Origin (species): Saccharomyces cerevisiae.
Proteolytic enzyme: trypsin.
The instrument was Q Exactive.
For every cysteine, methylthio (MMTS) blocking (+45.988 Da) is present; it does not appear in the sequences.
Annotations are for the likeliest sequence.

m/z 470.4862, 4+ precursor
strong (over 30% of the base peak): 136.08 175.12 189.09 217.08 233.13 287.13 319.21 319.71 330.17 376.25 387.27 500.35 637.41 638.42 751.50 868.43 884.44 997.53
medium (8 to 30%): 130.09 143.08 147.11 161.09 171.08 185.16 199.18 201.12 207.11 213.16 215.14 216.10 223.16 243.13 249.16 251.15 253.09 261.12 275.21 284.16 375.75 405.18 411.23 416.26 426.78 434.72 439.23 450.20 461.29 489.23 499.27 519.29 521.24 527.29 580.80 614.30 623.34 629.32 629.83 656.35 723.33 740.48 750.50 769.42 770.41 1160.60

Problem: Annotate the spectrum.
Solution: 147.11 (y1 +K); 275.21 (y2 +K); 527.29 (y4 +HD); 769.42 (y6 +LE); 884.44 (y7 +D); 997.53 (y8 +L); 499.27 (y8^2); 1160.60 (y9 +Y); 580.80 (y9^2); 629.32 (y10^2 +P); 216.10 (b2 +TN); 287.13 (b3 +A); 450.20 (b4 +Y); 521.24 (b5 +A); 130.09 (y1-NH3); 489.23 (int PYLD); 136.08 (immonium Y); 629.83 (y10^2 iso1)

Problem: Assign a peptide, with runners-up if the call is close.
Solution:
1. TNAYATPYLDLEHDKK	99%